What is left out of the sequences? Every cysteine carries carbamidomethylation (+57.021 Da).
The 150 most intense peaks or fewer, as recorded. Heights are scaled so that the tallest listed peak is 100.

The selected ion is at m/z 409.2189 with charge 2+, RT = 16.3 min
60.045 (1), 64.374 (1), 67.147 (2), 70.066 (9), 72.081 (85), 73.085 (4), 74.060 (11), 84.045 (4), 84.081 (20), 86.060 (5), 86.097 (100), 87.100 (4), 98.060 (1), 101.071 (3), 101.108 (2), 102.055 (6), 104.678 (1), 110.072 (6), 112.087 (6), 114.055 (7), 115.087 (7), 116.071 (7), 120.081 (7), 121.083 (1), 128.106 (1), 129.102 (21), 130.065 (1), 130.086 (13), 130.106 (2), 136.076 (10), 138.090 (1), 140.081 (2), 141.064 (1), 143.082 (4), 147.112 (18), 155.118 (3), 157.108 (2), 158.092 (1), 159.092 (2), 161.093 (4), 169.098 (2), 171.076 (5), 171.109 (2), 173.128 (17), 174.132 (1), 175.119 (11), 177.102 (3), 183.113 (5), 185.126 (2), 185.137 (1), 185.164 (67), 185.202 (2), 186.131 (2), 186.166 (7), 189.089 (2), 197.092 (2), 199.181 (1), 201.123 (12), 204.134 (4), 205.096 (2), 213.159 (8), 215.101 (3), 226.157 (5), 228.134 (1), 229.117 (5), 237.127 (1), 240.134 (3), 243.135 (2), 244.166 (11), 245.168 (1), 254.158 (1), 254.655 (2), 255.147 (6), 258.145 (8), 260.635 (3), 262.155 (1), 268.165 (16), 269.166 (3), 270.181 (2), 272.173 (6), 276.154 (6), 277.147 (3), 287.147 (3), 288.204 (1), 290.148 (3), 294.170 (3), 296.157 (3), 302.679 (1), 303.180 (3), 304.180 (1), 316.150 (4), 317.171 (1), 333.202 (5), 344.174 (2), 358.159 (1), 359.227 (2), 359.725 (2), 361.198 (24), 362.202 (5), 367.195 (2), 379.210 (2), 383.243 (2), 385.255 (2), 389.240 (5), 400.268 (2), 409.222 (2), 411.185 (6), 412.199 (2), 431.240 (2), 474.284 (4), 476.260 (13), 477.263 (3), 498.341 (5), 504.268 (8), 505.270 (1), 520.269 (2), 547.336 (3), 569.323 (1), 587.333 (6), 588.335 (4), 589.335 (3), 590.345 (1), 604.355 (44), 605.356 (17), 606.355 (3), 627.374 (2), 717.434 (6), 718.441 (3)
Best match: (+42.01)-ATVDLEK (99%)
PTMs: acetylation on the N-terminus
Formula: C35H60N8O14
Monoisotopic mass: 816.4229 Da
Error: +0.4 ppm
Intensity explained: 41%
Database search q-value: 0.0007
Organism: Mus musculus
Precursor neutral mass: 816.423 Da
Labelled peaks:
ion	m/z
imm L/I	86.097
imm V	72.081
y1-H2O	129.102
imm K-NH3	84.081
y1	147.112
y1-NH3	130.086
imm T	74.060
y2-H2O	258.145
y4	504.268
b1	114.055
b4-H2O	411.185
y2	276.154
imm E	102.055
a1	86.060
y3	389.240
imm E-H2O	84.045
imm L/I isotope	87.100
int TVD	316.150
imm V isotope	73.085
b3-H2O	296.157
b2	215.101
imm K	101.108
b2-H2O	197.092
y1-H2O isotope	130.106
int DLE	358.159
y4 isotope	505.270

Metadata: The specimen is from Mus musculus. Retina lysates in T-PER, SDS-PAGE with lanes cut into 3 fractions, in-gel trypsin digestion; nano-LC on a C18 column coupled to a Q Exactive HF-X, top-18 data-dependent MS2. Experimental condition: strain: C57BL/6J; material: retina; extract: global proteome (no glycan enrichment). Digestion of the proteins employed trypsin. Fragmentation mode: HCD.